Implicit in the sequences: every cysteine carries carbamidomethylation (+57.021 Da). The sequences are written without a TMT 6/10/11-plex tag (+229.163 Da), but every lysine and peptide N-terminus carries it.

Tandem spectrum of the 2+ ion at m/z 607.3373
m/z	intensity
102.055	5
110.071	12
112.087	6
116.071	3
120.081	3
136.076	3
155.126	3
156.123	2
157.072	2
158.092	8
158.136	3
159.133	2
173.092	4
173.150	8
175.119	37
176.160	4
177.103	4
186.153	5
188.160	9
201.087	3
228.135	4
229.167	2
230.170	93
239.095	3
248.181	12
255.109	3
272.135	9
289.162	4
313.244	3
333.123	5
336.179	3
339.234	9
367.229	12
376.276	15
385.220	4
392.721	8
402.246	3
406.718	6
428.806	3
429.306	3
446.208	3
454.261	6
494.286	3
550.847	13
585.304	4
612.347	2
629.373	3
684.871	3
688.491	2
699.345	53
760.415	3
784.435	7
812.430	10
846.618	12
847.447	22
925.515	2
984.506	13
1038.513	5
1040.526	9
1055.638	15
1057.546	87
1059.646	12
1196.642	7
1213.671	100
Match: HSMNILNR
Match confidence: confident, 99%
Could also be: n/a
Elemental formula: C48[13C]4H89N16[15N]O14S; Calculated mass: 1212.6600 Da; Precursor error: +0.0 ppm; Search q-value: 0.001; Precursor neutral mass: 1212.660 Da; Order taken from the database: none
What each peak is:
102.055	5	n/a
110.071	12	imm H
112.087	6	imm R-17
116.071	3	n/a
120.081	3	n/a
136.076	3	n/a
155.126	3	n/a
156.123	2	n/a
157.072	2	n/a
158.092	8	y1-17
158.136	3	n/a
159.133	2	n/a
173.092	4	n/a
173.150	8	n/a
175.119	37	y1
176.160	4	n/a
177.103	4	n/a
186.153	5	n/a
188.160	9	n/a
201.087	3	n/a
228.135	4	n/a
229.167	2	n/a
230.170	93	tag ion
239.095	3	n/a
248.181	12	n/a
255.109	3	n/a
272.135	9	y2-17
289.162	4	y2
313.244	3	n/a
333.123	5	int(SMN)
336.179	3	n/a
339.234	9	a1
367.229	12	b1
376.276	15	n/a
385.220	4	y3-17
392.721	8	n/a
402.246	3	y3
406.718	6	b5(2+)
428.806	3	n/a
429.306	3	n/a
446.208	3	int(SMNI)
454.261	6	b2
494.286	3	n/a
550.847	13	n/a
585.304	4	b3
612.347	2	y5-17
629.373	3	y5
684.871	3	n/a
688.491	2	n/a
699.345	53	b4
760.415	3	y6
784.435	7	a5
812.430	10	b5
846.618	12	n/a
847.447	22	y7
925.515	2	b6
984.506	13	n/a
1038.513	5	n/a
1040.526	9	n/a
1055.638	15	n/a
1057.546	87	n/a
1059.646	12	n/a
1196.642	7	n/a
1213.671	100	prec

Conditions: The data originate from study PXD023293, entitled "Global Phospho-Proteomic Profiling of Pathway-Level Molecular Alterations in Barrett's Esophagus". The material is from Homo sapiens. Recorded for this sample: material: esophageal biopsy; multiplexed: Barrett's esophagus, paired adjacent normal and non-Barrett's control biopsies. Protein digestion was performed with trypsin. Instrument: Q Exactive HF-X. Processing: isotope clusters collapsed and converted to charge 1; other peaks left as measured.